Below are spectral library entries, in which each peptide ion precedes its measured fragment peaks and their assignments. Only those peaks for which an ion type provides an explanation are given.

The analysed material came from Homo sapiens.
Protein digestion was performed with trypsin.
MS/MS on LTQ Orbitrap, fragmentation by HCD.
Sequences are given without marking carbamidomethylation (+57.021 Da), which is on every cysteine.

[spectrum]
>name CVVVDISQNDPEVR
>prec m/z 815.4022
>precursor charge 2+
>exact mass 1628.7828
M/Z          Relative     assignment
======================================
133.04       8            a1
171.15       5            internal-VV-28
175.12       10           y1
199.15       4            internal-VV
201.12       2            internal-IS
232.11       100          a2
260.11       93           b2
274.19       15           y2
314.17       8            internal-VVD
331.18       10           a3
341.16       3            b3-18
359.18       58           b3
430.25       2            a4
458.25       6            b4
483.26       6            y4-17
500.28       87           y4
555.26       2            b5-18
573.27       10           b5
615.31       4            y5
686.36       2            b6
729.36       9            y6
840.39       3            y7-17
857.41       10           y7
927.42       3            y8-17
944.44       55           y8
1040.50      2            y9-17
1057.53      29           y9
1155.53      5            y10-17
1172.56      60           y10
1253.61      2            y11-18
1254.60      3            y11-17
1271.62      52           y11
1370.69      38           y12
Conf.: very high